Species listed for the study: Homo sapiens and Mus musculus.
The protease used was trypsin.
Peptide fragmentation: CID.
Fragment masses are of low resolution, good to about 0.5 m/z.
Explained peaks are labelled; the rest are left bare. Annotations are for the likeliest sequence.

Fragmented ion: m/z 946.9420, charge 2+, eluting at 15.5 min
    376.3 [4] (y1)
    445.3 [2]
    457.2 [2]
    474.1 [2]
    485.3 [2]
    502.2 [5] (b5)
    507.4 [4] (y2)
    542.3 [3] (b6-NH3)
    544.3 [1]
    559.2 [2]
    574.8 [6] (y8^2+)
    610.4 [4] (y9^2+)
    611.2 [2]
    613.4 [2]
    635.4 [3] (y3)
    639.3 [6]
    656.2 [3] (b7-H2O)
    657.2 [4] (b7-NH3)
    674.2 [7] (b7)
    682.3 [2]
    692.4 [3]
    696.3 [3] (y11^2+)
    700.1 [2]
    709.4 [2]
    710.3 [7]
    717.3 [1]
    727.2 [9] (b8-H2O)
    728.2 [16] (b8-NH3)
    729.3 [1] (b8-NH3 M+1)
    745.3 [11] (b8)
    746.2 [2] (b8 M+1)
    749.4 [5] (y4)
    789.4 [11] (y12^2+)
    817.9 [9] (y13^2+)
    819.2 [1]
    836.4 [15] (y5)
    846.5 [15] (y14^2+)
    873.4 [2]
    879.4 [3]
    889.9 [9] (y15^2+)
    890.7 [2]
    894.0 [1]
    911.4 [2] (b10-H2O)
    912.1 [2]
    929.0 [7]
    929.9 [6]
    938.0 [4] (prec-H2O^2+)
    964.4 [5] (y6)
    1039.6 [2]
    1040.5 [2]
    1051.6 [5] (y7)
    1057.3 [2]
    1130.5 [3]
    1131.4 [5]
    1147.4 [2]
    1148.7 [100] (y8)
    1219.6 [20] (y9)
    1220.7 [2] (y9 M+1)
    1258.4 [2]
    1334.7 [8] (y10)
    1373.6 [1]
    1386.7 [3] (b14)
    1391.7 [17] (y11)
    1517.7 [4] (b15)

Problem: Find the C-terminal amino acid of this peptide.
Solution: Lysine, i.e. K.

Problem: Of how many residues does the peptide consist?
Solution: A total of 16 residues.

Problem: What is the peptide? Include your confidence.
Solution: NSGGWGDAPSQSNQMK(tmt), probability 99%

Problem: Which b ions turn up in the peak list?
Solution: b5, b7, b8, b14 and b15.